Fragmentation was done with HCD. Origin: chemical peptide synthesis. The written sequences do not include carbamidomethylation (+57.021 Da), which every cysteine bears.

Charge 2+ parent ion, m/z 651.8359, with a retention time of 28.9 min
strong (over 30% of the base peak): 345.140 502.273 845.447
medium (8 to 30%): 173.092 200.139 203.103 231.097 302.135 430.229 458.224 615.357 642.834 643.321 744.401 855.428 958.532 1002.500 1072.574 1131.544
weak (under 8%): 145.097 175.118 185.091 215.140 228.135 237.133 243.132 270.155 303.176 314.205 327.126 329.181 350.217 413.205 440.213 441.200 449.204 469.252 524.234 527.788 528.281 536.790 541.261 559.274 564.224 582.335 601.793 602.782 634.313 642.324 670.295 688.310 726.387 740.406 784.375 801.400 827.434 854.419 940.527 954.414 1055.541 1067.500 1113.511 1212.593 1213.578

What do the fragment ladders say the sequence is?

Precursor m/z = 651.8359, charge = 2+, neutral mass = 1301.657 Da.

The y series goes from the C-terminus, and its starting value is water plus a proton (19.018):
y1 175.118: +156.100 = R
y2 303.176: +128.058 = Q
y4 502.273: +199.097 = possibly A + Q
y5 615.357: +113.084 = L/I
y6 744.401: +129.044 = E
y7 845.447: +101.046 = T
y8 958.532: +113.085 = L/I
y9 1072.574: +114.042 = N
Gap between the last y ion and the whole peptide (MH+): 230.09 = possibly E + T, or M + V

b series (read from the N-terminus; start 1.007, a proton):
b2 231.097: +230.090 = possibly E + T, or M + V
b3 345.140: +114.043 = N
b4 458.224: +113.084 = L/I
b5 559.274: +101.050 = T
b6 688.310: +129.036 = E
b7 801.400: +113.090 = L/I

Result: [gap 230.090]NLTEL[gap 199.097]QR, incomplete where a mass is shown. Each L may be isoleucine.

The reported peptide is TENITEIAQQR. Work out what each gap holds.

230.090 Da is TE, whose residues add up to 230.090.
199.097 Da is AQ, whose residues add up to 199.096.
Whole peptide: calculated 1301.658 Da, measured 1301.657.

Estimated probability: 99%
Matched peaks:
y1: 175.12
NI-CO internal: 200.14
a2: 203.10
IT internal: 215.14
NI internal: 228.14
b2: 231.10
EI internal: 243.13
y2: 303.18
b3-H2O: 327.13
NIT internal: 329.18
b3: 345.14
a4: 430.23
b4-H2O: 440.21
b4-NH3: 441.20
b4: 458.22
y4: 502.27
y9-H2O 2+: 527.79
y9-NH3 2+: 528.28
y9 2+: 536.79
b5-H2O: 541.26
b5: 559.27
y5: 615.36
parent-H2O 2+: 642.83
parent-NH3 2+: 643.32
b6: 688.31
y6-H2O: 726.39
y6: 744.40
b7-NH3: 784.38
b7: 801.40
y7-H2O: 827.43
y7: 845.45
b8-H2O: 854.42
y8-H2O: 940.53
y8: 958.53
y9-NH3: 1055.54
y9: 1072.57